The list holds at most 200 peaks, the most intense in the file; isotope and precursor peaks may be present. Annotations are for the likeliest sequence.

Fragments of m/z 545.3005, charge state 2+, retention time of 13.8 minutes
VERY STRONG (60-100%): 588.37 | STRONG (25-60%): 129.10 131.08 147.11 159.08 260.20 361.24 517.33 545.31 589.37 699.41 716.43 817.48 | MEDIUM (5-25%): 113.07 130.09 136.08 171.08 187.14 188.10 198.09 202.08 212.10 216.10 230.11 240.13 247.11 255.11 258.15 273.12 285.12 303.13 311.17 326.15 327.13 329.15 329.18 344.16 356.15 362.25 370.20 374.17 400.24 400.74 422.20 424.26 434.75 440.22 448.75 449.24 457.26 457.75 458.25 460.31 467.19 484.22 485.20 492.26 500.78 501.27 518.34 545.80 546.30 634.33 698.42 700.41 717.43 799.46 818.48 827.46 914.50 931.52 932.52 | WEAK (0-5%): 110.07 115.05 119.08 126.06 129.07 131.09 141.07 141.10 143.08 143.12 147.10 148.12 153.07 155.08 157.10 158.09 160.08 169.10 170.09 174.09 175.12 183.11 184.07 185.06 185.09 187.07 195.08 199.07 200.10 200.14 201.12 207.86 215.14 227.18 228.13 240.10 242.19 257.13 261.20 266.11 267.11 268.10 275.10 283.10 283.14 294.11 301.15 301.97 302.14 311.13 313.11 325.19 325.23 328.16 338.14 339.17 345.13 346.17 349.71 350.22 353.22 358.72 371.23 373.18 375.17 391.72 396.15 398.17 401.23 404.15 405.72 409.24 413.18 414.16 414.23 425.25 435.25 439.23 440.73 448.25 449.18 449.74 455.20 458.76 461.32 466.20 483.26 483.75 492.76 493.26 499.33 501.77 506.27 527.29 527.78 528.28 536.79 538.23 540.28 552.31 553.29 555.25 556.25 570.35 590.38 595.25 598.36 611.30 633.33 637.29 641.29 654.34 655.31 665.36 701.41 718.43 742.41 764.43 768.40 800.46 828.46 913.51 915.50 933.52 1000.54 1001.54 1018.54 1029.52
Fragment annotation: 588.37 -> y6, 147.11 -> y1, 517.33 -> y5, 361.24 -> y3, 716.43 -> y7, 817.48 -> y8, 699.41 -> y7-NH3, 131.08 -> a2, 159.08 -> b2, 129.10 -> y1-H2O, 589.37 -> y6 isotope, 260.20 -> y2, 457.75 -> y9-NH3++, 130.09 -> y1-NH3, 457.26 -> y9-H2O++, 216.10 -> NT internal, 931.52 -> y9, 374.17 -> b4, 202.08 -> SN internal, 188.10 -> NT-CO internal, 818.48 -> y8 isotope, 518.34 -> y5 isotope, 717.43 -> y7 isotope, 698.42 -> y7-H2O, 356.15 -> b4-H2O, 914.50 -> y9-NH3, 198.09 -> NT-H2O internal, 700.41 -> y7-NH3 isotope, 458.25 -> y9-NH3++ isotope, 362.25 -> y3 isotope, 329.18 -> AGVT internal, 230.11 -> TQ internal, 460.31 -> y4, 212.10 -> TQ-H2O internal, 303.13 -> SNT internal, 400.24 -> y8-H2O++, 187.14 -> TI-CO internal, 285.12 -> SNT-H2O internal, 932.52 -> y9 isotope, 500.78 -> y10-H2O++, 501.27 -> y10-NH3++, 240.13 -> GVT-H2O internal, 258.15 -> GVT internal, 799.46 -> y8-H2O, 273.12 -> b3, 255.11 -> b3-H2O, 400.74 -> y8-H2O++ isotope, 326.15 -> NTQ-H2O internal, 484.22 -> b5-H2O, 485.20 -> b5-NH3, 344.16 -> NTQ internal, 913.51 -> y9-H2O, 141.07 -> b2-H2O, 536.79 -> precursor-NH3++, 590.38 -> y6 2nd isotope, 200.10 -> QA internal, 501.77 -> y10-NH3++ isotope, 915.50 -> y9-NH3 isotope, 349.71 -> y7-H2O++, 184.07 -> SN-H2O internal, 555.25 -> b6-H2O, 283.14 -> TQA-H2O internal, 148.12 -> y1 isotope, 129.07 -> AG internal, 242.19 -> y2-H2O, 718.43 -> y7 2nd isotope, 301.15 -> TQA internal, 131.09 -> y1-NH3 isotope, 257.13 -> QAG internal, 1018.54 -> y10, 371.23 -> GVTI internal, 800.46 -> y8-H2O isotope, 701.41 -> y7-NH3 2nd isotope, 183.11 -> VT-H2O internal, 261.20 -> y2 isotope, 201.12 -> VT internal, 409.24 -> y8++, 346.17 -> a4, 157.10 -> GV internal, 358.72 -> y7++, 228.13 -> AGV internal, 933.52 -> y9 2nd isotope, 1000.54 -> y10-H2O, 215.14 -> TI internal, 160.08 -> b2 isotope, 499.33 -> y5-H2O, 375.17 -> b4 isotope, 401.23 -> y8-H2O++ 2nd isotope, 461.32 -> y4 isotope, 458.76 -> y9-NH3++ 2nd isotope, 174.09 -> SN-CO internal, 350.22 -> y7-H2O++ isotope
Plausible peptides:
* ASNTQAGVTIK 99%
PTMs: none
Monoisotopic mass: 1088.5826 Da
Error: +3.5 ppm
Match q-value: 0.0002
Residues the ladder does not order: none

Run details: The protein sample was treated with trypsin for digestion. Spectra from Q Exactive, fragmentation method HCD.